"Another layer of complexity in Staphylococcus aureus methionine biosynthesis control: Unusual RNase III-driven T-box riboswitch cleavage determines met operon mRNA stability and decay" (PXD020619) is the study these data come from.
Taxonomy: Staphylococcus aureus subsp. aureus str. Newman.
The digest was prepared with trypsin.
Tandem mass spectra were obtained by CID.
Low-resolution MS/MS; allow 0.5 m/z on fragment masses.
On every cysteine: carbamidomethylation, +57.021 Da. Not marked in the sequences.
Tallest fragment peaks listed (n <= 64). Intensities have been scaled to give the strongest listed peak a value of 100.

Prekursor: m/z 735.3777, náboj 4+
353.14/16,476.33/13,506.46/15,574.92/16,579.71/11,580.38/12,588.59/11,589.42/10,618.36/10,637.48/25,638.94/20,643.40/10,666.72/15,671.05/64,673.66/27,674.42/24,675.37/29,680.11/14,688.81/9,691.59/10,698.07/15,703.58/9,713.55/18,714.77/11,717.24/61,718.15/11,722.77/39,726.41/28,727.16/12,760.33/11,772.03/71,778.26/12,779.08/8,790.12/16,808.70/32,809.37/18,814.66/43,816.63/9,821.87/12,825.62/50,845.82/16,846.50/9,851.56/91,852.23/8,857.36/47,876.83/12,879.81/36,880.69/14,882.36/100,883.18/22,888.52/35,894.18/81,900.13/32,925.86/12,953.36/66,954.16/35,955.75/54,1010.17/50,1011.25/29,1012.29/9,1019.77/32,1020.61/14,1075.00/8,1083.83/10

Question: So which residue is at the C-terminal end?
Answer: K, lysine.

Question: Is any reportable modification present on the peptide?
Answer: No, there is none to report.

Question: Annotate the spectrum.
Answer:
y_4	476.33
y_11++	671.05
y_13++ +TH	790.12
y_14++ +A	825.62
y_15++ +L	882.36
y_16++ +F	955.75
y_17++ +Q	1019.77
y_18++ +Q	1083.83
y_19+++ +F	772.03
y_20+++ +Q	814.66
y_21+++ +Q	857.36
y_22+++ +Q	900.13
b_22+++	888.52
b_3-NH3	353.14
y_18+++ or b_12-H2O++	722.77

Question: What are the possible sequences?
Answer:
  QIQQQFQQFLATHFPEHQLLAEEK [high]

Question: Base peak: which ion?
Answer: The identity of the m/z 882.36 peak is y_15++: the last 15 residues (LATHFPEHQLLAEEK), charge 2+.

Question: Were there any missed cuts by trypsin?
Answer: There are none.

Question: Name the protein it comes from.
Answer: Inositol monophosphatase family protein (NWMN_2212, A0A0H3KA34), residues 49 to 72.